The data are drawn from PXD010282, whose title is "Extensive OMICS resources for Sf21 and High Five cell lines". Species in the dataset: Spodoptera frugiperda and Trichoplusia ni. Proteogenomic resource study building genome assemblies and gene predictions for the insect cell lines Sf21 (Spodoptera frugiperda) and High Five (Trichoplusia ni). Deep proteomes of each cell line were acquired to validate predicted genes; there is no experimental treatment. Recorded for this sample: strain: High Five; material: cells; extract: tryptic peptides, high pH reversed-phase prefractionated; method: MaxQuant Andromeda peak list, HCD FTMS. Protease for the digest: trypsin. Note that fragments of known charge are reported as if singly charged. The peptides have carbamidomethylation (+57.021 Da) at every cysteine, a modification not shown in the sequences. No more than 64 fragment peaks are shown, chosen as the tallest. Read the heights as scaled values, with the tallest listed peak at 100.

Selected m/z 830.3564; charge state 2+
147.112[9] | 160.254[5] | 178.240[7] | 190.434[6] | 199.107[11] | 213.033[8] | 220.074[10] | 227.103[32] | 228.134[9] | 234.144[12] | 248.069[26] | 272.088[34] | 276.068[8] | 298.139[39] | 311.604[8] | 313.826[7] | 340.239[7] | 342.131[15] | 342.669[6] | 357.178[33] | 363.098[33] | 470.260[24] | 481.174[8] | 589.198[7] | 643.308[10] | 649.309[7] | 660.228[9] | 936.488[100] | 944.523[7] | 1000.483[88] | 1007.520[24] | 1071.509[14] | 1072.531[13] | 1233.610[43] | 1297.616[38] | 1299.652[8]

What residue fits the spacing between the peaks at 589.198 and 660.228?
Gap of 71.030 observed, consistent with residue mass 71.037 for alanine (A).

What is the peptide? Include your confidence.
SCDPEAPLM(+15.99)M(+15.99)YVSK
Confidence in the match: firm, 99%

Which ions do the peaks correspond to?
147.112 y1 | 220.074 a2 | 234.144 y2 | 248.069 b2 | 298.139 int. PEA | 342.131 int. DPE | 363.098 b3 | 589.198 b5 | 643.308 y5 | 649.309 y11^2 | 660.228 b6 | 936.488 y8-CH4SO | 1000.483 y8 | 1007.520 y9-CH4SO | 1071.509 y9 | 1233.610 y11-CH4SO | 1297.616 y11